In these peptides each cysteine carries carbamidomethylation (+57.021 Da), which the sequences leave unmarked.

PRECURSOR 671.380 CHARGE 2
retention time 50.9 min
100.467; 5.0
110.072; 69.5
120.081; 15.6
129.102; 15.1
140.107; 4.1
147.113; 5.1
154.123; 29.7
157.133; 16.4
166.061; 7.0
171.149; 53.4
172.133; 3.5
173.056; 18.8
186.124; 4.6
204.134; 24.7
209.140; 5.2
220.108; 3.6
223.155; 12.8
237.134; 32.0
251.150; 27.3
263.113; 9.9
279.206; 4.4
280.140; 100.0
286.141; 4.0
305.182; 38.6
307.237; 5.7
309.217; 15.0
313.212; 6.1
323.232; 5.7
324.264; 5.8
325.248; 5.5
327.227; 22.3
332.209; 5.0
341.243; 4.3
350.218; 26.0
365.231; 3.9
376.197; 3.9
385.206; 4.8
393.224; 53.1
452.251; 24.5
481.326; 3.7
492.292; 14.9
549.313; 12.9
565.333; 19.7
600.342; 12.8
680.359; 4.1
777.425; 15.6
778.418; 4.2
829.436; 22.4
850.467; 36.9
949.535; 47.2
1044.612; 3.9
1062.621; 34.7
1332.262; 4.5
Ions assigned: 147.113 is y1 +K, 204.134 is y2 +G, 305.182 is y3 +T, 452.251 is y4 +F, 565.333 is y5 +I, 680.359 is y6 +D, 850.467 is y8 +GI, 949.535 is y9 +V, 1062.621 is y10 +L, 600.342 is y11++ +H, 280.140 is b2 +(carb)-VH, 393.224 is b3 +L, 492.292 is b4 +V, 549.313 is b5 +G, 777.425 is b7 +ID, 129.102 is y1-H2O, 186.124 is y2-H2O, 1044.612 is y10-H2O, 365.231 is a3, 223.155 is int(HL-CO), 251.150 is int(HL), 286.141 is int(GID), 350.218 is int(HLV), 385.206 is int(VGID), 110.072 is imm H, 120.081 is imm F
Possible sequences:
1. (carb)-VHLVGIDIFTGK | 90%
Share of listed intensity explained: 67% | Backbone bonds with an ion: 11 of 11 | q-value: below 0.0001 | Order not fixed by the main ion series: none

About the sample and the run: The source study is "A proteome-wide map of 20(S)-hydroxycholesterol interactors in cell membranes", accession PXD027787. In terms of species, the sample is from Mus musculus. The sample: strain: NIH3T3; material: cell lysate; extract: biotinylated 20(S)-hydroxycholesterol probe pulldown. The proteins were cleaved with trypsin. The technique used to fragment the peptides was HCD.